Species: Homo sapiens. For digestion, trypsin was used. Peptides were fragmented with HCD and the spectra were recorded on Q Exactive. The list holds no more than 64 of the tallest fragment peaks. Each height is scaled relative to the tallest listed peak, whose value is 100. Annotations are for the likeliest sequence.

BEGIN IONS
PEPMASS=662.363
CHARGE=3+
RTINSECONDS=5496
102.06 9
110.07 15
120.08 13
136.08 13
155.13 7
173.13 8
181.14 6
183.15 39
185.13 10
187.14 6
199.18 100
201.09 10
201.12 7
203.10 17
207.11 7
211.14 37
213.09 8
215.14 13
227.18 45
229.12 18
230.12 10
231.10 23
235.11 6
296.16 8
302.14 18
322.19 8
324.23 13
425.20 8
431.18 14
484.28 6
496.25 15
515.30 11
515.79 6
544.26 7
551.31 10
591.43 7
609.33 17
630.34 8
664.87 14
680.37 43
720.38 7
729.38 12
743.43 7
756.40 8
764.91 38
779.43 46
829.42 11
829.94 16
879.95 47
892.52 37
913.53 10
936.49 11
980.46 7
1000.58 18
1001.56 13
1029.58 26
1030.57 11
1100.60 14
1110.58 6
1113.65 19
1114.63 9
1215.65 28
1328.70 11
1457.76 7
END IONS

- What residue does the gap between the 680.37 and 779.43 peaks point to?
  Delta = 99.06; match: valine (V) (residue mass 99.07).

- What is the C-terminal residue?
  D = aspartate.

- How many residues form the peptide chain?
  Peptide length = 18 residues.

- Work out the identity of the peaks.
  {"y2 +R[Label:13C(6)]D": 296.16, "y3 +E": 425.20, "y4 +A": 496.25, "y5 +L": 609.33, "y6 +A": 680.37, "y7 +V": 779.43, "y8 +L": 892.52, "y9 +H": 1029.58, "y9^2+": 515.30, "y10 +A": 1100.60, "y11 +D": 1215.65, "y12 +I": 1328.70, "y12^2+": 664.87, "y13 +E": 1457.76, "y13^2+": 729.38, "y14^2+ +A": 764.91, "y15^2+ +E": 829.42, "y16^2+ +T": 879.95, "y17^2+ +L": 936.49, "b2 +IL": 227.18, "y13-18^2+": 720.38, "y14-17^2+": 756.40, "a2": 199.18, "internal AL": 185.13, "internal LT-28": 187.14, "internal EA": 201.09, "internal ID-28": 201.12, "internal TE-28": 203.10, "internal TE-18": 213.09, "internal LT": 215.14, "internal ID": 229.12, "internal TE": 231.10, "internal TEA": 302.14, "internal AHL": 322.19, "internal TEAE": 431.18, "immonium E": 102.06, "immonium H": 110.07}

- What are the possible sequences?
  1. ILTEAEIDAHLVALAER[Label:13C(6)]D 0.99